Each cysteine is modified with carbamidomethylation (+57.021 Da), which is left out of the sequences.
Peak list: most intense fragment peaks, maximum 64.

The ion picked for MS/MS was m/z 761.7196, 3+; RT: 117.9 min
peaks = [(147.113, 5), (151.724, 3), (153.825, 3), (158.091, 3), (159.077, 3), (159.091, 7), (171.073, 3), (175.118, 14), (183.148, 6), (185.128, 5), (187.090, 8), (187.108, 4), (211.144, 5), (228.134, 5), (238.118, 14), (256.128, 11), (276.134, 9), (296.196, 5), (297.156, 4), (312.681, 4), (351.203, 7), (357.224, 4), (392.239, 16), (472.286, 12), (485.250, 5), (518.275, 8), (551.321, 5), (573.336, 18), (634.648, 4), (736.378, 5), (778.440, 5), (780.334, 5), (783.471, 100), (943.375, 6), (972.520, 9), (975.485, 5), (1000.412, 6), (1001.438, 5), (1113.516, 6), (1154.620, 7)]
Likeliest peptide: FQGQDGFYGINSSVPITPVTR [90%]
Theoretical neutral mass: 2282.1331 Da; Mass error: +1.7 ppm; Explained intensity: 59%; Cleavages seen: 8 of 20; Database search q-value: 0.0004; Measured neutral mass: 2282.137 Da
Assigned peaks:
* 158.091 = y1-NH3+
* 175.118 = y1+
* 183.148 = PI-CO internal
* 187.108 = SV internal
* 211.144 = PI internal
* 228.134 = y4-NH3++
* 276.134 = b2+
* 357.224 = y3-H2O+
* 392.239 = y7++
* 472.286 = y4+
* 573.336 = y5+
* 780.334 = b7+
* 783.471 = y7+
* 1000.412 = b9+
* 1113.516 = b10+

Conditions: Taxon: Arabidopsis thaliana. The proteins were cleaved with trypsin.